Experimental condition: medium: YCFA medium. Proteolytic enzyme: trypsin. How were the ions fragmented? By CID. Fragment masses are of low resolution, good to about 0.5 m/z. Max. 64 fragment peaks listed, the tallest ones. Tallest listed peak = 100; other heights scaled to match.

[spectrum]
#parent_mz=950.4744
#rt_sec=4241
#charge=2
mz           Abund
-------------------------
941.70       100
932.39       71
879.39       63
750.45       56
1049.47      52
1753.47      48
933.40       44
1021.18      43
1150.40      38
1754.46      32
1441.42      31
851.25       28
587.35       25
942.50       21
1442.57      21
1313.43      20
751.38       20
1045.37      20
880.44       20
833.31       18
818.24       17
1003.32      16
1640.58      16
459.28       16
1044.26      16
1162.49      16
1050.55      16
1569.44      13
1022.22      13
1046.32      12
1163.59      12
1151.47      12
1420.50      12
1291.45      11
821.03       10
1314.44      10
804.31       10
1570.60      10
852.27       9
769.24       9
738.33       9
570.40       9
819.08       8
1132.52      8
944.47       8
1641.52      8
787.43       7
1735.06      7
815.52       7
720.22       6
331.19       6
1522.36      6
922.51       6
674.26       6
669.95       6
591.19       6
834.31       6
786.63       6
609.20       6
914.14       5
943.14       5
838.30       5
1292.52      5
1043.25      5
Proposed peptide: YSGTAEEIVAEYQQALK
Probability: 99%
Modified residues: none
Formula: C84H130N20O30
Precursor error: +4.2 ppm
From protein: ABC-type glycerol-3-phosphate transport system, substrate-binding protein (SAMN02745229_00289, A0A1M5QET9)
Location: 488-504
Taxon: Butyrivibrio fibrisolvens
Order taken from the database: Y1-A5, V9-A10
Matched peaks:
941.70 prec-H2O²⁺
879.39 y7
750.45 y6
1049.47 y9
1753.47 b16
1021.18 b10
1150.40 b11
1754.46 b16 iso1
1441.42 b13
851.25 b8
587.35 y5
1442.57 b13 iso1
1313.43 b12
751.38 y6 iso1
880.44 y7 iso1
833.31 b8-H2O
1003.32 b10-H2O
1640.58 b15
459.28 y4
1162.49 y10
1050.55 y9 iso1
1569.44 b14
1022.22 b10 iso1
1163.59 y10 iso1
1151.47 b11 iso1
1420.50 y12
1291.45 y11
1314.44 b12 iso1
1570.60 b14 iso1
852.27 b8 iso1
738.33 b7
1132.52 b11-H2O
1641.52 b15 iso1
720.22 b7-H2O
331.19 y3
591.19 b6-H2O
834.31 b8-H2O iso1
609.20 b6
1292.52 y11 iso1